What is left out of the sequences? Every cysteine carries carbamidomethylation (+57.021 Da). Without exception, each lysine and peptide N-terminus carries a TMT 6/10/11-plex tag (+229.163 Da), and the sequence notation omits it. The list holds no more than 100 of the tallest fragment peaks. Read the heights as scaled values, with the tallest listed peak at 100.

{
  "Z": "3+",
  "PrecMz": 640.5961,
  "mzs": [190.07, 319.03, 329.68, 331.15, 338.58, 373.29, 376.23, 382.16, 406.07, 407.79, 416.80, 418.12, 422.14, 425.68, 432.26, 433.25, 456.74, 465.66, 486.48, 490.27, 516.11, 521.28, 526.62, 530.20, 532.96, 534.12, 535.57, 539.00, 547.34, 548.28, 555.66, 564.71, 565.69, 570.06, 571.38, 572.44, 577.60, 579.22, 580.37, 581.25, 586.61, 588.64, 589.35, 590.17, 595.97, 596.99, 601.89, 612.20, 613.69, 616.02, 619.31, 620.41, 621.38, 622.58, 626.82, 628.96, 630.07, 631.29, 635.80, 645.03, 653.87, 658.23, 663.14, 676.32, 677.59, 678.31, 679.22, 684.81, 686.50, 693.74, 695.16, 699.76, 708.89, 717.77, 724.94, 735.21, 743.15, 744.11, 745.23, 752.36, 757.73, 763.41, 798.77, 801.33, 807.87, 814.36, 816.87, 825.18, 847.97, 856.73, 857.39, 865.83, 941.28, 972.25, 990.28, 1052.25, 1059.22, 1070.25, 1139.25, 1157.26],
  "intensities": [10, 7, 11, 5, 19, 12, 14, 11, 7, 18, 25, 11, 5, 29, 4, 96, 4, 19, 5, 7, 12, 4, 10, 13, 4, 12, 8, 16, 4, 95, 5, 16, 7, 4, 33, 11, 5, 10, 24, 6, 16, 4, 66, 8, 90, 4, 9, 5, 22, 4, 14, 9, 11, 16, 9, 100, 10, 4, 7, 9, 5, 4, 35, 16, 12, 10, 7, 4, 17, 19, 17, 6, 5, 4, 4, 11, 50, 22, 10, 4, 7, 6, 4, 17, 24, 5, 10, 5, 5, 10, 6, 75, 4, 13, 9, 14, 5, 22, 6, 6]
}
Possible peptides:
- S(+79.97)S(+79.97)LPSESS(+79.97)GPFSIR, probability 25%
- SS(+79.97)LPS(+79.97)ESS(+79.97)GPFSIR, probability 25%
- S(+79.97)S(+79.97)LPS(+79.97)ESSGPFSIR, probability 15%
- S(+79.97)SLPS(+79.97)ESS(+79.97)GPFSIR, probability 15%
Same sequence; the site is what is uncertain.
Measured neutral mass: 1918.766 Da
Assignments under the best match:
y7-H3PO4++ 373.29
y8-H3PO4++ 416.80
y7++ 422.14
y8++ 465.66
b7-H3PO4++ 490.27
y9++ or b7-H2O++ 530.20
b3-H3PO4+ 579.22
y5+ 619.31
y11++ or b8++ 622.58
y6+ or b4-H3PO4+ 676.32
b10++ 699.76
b5-H3PO4+ 763.41
b12-H2O++ 807.87
b12++ 816.87
b6+ 990.28

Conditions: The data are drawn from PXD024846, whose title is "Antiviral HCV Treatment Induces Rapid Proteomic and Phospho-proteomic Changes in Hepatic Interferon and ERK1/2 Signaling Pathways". Sample source (organism): Homo sapiens. Sample details: material: liver biopsy; clinical group: chronic hepatitis C virus infection; treatment: before and after direct-acting antiviral therapy mixed in TMT plex. Measured on Orbitrap Fusion. Fragments were measured at unit resolution, so match them within 0.5 m/z.